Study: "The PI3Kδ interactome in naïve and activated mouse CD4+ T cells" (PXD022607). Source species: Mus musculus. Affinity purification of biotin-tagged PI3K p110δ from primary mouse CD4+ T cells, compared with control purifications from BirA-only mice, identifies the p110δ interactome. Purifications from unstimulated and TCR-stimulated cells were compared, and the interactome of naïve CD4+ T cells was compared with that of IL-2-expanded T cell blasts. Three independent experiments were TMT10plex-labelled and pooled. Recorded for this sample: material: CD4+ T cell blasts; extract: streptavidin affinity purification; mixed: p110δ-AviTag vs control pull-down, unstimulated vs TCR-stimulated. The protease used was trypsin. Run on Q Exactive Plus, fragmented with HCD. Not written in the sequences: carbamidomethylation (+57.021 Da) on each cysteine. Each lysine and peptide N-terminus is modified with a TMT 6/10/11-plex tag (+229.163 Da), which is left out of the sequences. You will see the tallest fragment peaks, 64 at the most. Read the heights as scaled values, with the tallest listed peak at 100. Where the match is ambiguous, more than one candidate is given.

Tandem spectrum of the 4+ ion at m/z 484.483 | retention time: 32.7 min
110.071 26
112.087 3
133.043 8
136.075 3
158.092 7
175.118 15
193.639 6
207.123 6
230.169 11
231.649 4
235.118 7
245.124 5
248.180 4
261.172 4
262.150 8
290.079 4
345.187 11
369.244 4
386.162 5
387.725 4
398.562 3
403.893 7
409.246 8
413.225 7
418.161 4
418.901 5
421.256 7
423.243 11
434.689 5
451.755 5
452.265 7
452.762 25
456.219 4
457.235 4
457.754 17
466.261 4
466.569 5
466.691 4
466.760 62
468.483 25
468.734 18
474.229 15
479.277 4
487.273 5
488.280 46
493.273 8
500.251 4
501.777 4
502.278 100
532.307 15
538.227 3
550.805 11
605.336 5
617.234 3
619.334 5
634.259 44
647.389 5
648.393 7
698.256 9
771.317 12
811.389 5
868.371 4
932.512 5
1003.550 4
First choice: RYPAGASAPHCEM(ox)SR
Estimated probability: 99%
Other contenders: none in contention
Mods: oxidation on M13 | Intensity explained: 74% | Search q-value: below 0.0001 | Species: Mus musculus | Neutral mass: 1933.903 Da | Order taken from the database: Y2-G5, E12-M13
Peak labels: 502.278 b8(2+), 466.760 b7(2+), 634.259 y5-64, 110.071 immonium H, 468.483 precursor-64(4+), 468.734 precursor-64(4+) M+1, 457.754 b7-18(2+), 175.118 y1, 474.229 y4-64, 532.307 b2-17, 771.317 y6-64, 345.187 y3-64, 230.169 cleaved tag, 423.243 b6(2+), 550.805 b9(2+), 698.256 y5, 262.150 y2, 493.273 b8-18(2+), 133.043 immonium C(cam), 235.118 int. PH, 158.092 y1-17, 413.225 b10(3+), 193.639 b1(2+), 207.123 int. PH-28, 386.162 y6-64(2+), 619.334 b10(2+), 466.569 b11(3+), 245.124 y2-17, 434.689 y7-64(2+), 932.512 b7, 868.371 y7-64, 387.725 b5(2+), 466.691 y7(2+), 418.161 y6(2+), 290.079 int. CE, 1003.550 b8, 136.075 immonium Y, 538.227 y4, 112.087 immonium R-17